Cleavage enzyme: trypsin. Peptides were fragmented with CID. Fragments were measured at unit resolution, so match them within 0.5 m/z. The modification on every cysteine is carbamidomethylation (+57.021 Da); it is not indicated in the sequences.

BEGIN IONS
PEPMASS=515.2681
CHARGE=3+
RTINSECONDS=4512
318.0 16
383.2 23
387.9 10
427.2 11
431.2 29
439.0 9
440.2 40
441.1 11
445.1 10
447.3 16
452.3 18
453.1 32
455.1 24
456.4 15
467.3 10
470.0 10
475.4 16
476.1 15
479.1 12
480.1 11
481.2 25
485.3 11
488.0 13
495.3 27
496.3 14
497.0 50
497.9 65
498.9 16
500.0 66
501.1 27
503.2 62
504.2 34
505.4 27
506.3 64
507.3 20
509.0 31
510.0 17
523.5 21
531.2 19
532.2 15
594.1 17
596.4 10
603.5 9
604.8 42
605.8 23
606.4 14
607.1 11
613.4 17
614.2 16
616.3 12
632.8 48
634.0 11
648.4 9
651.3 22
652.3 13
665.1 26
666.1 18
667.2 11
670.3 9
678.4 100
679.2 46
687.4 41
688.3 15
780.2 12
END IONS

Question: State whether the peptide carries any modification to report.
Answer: Negative.

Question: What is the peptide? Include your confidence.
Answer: {"GLFYALDLGGTNFR": "firm, 99%"}

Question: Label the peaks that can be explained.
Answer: 318.0 -> b3 | 440.2 -> y8++ | 447.3 -> b8++ | 481.2 -> b4 | 497.0 -> y9++ | 651.3 -> y6 | 687.4 -> y12++ | 780.2 -> b7

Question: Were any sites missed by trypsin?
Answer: Zero.

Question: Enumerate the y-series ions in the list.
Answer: y6, y8, y9 and y12.

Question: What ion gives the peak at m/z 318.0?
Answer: The peak at m/z 318.0 belongs to b3, i.e. the first 3 residues (GLF), charge 1+.